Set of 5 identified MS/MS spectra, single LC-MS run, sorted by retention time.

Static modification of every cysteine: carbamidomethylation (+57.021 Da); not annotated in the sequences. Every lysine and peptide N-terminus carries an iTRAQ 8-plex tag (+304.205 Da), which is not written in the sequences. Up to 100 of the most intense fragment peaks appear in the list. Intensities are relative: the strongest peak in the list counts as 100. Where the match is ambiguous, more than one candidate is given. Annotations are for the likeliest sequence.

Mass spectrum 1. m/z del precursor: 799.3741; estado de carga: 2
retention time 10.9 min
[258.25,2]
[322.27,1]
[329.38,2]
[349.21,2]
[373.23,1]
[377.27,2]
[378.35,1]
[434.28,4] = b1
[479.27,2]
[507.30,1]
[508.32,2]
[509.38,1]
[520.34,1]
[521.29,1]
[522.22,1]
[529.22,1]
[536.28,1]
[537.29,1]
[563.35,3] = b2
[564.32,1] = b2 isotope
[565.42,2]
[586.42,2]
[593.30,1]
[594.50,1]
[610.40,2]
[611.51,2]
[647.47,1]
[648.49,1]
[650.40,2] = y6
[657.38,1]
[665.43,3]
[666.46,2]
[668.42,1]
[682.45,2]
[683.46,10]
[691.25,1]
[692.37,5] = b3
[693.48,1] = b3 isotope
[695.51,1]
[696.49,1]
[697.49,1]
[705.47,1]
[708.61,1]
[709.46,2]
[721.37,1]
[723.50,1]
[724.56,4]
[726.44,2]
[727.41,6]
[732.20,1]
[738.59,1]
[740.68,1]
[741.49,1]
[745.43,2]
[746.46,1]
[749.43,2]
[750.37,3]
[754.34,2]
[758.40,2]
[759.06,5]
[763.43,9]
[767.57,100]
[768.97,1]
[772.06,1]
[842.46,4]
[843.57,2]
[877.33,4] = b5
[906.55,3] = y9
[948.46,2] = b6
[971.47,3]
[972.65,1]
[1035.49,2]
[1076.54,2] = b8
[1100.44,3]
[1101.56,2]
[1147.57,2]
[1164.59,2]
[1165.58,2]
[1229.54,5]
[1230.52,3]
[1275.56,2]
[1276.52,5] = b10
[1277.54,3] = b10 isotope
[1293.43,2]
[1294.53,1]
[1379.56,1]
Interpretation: EEEGQAGAAEM(ox)R, probability 0.90
Intensity explained: 13%

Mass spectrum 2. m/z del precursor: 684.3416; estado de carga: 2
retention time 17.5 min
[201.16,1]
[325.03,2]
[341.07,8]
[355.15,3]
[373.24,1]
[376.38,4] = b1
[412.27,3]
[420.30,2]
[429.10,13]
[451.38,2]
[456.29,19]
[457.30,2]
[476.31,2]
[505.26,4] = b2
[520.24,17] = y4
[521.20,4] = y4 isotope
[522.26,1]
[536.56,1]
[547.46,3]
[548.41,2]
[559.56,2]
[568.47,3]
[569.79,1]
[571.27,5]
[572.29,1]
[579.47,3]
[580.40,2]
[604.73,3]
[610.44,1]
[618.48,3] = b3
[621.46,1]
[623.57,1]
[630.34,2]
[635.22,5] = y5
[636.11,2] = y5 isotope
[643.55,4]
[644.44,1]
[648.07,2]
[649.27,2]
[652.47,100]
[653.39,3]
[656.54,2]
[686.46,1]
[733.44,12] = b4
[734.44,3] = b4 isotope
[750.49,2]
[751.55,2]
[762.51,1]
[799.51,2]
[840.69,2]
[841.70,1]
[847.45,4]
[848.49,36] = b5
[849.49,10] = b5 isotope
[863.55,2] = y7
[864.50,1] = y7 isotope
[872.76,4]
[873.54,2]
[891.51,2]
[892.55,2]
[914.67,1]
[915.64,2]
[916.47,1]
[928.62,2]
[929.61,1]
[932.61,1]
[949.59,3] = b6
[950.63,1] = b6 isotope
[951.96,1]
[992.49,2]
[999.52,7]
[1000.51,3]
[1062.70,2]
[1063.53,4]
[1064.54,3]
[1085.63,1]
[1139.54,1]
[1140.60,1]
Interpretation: AELDDTPM(ox)R, probability 0.99
Intensity explained: 29%

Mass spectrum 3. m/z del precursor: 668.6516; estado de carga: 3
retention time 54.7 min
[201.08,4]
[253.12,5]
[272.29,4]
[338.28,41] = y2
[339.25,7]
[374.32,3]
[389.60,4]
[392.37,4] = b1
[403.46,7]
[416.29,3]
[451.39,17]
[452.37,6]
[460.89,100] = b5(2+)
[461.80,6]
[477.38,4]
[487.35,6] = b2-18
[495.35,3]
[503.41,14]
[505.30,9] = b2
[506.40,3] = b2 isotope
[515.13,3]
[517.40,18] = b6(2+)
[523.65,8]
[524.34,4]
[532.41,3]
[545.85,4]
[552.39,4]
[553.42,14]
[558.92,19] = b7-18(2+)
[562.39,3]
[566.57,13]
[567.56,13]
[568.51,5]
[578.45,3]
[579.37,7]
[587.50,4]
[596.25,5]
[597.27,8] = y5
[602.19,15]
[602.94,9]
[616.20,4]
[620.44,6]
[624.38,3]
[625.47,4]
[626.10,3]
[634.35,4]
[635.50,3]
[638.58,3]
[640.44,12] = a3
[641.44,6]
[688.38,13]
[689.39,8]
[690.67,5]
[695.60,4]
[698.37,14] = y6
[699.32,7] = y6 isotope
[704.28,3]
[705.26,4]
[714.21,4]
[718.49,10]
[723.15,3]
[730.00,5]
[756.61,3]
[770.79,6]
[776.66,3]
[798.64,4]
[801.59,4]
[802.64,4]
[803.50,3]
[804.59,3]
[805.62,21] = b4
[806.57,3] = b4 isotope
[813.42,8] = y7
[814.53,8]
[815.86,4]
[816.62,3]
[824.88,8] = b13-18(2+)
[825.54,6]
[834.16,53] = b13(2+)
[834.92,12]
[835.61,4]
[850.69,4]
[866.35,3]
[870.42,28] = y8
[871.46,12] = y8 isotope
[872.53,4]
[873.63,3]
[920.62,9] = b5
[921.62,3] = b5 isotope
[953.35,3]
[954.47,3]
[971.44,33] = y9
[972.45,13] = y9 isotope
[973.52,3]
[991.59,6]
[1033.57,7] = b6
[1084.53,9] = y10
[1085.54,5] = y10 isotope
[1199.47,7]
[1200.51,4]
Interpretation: SLYHDITGDTSGDYR, probability 0.90
Intensity explained: 53%

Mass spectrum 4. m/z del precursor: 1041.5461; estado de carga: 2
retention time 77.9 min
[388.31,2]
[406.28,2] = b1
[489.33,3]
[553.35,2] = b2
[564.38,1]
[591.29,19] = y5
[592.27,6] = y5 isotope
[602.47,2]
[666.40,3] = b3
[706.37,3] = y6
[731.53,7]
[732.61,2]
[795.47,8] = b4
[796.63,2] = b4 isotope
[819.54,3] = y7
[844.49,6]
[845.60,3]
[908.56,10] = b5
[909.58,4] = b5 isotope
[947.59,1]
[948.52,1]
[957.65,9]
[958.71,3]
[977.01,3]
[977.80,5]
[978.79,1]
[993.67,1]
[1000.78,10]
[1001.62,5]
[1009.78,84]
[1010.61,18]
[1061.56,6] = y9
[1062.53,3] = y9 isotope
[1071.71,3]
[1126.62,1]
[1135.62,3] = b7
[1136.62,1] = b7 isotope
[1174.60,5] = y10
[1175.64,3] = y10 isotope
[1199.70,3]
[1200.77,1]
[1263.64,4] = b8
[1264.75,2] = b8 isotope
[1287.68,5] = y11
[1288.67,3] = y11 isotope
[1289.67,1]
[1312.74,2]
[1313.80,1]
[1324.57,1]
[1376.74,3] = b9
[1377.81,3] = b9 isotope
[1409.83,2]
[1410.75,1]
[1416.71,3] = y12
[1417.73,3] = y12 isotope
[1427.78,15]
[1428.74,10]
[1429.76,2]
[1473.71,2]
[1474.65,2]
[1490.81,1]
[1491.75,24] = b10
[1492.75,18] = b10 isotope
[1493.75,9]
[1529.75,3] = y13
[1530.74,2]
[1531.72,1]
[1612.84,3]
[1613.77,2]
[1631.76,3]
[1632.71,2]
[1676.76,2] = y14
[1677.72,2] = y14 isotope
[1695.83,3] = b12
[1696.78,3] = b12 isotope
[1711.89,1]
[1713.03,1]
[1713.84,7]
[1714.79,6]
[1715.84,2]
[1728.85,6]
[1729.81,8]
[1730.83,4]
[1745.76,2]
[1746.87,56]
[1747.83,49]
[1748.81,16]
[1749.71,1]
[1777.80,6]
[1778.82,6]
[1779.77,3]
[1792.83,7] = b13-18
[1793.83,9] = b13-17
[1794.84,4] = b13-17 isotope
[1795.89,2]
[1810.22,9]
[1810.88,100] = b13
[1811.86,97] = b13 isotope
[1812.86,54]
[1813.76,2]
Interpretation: TM(ox)LELINQLDGFDPR, probability 0.99
Intensity explained: 44%

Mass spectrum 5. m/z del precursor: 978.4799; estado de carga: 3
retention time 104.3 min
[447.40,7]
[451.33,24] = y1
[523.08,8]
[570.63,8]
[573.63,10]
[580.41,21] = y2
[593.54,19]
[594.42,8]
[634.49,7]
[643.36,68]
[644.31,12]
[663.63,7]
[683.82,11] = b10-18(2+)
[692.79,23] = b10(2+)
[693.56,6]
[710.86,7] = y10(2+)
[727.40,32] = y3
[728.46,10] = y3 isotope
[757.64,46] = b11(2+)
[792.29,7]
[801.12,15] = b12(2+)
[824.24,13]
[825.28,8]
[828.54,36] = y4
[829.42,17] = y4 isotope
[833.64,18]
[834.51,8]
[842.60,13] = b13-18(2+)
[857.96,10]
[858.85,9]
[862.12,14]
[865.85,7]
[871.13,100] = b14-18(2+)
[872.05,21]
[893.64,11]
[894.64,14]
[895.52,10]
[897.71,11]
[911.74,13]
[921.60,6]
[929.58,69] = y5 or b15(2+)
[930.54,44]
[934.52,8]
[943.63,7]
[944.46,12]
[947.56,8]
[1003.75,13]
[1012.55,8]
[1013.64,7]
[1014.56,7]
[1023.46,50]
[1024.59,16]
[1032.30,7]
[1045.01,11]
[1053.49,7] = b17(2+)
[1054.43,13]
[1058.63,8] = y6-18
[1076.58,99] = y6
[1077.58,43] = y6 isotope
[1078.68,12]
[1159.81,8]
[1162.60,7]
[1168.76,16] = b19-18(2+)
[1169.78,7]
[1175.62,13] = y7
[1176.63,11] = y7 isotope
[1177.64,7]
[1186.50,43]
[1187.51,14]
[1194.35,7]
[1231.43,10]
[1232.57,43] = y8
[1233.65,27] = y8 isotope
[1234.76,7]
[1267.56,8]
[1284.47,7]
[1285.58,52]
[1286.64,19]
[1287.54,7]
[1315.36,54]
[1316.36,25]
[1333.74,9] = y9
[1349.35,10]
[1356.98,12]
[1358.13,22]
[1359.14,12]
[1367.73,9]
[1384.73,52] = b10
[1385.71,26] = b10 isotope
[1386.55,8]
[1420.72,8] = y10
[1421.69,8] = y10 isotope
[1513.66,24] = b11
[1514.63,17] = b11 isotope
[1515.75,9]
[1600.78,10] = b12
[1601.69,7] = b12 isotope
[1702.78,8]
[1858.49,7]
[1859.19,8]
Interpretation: WGDAGAEYVMESTGVFTTM(ox)EK, probability 0.95
Intensity explained: 47%

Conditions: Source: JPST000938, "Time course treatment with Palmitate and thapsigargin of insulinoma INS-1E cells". The analysed material came from Rattus rattus. Sample details: material: INS-1E insulinoma cells; strain: INS-1E. Digestion was done with trypsin. Note that the data were acquired on LTQ Orbitrap Velos with CID fragmentation. Low-resolution MS/MS; allow 0.5 m/z on fragment masses.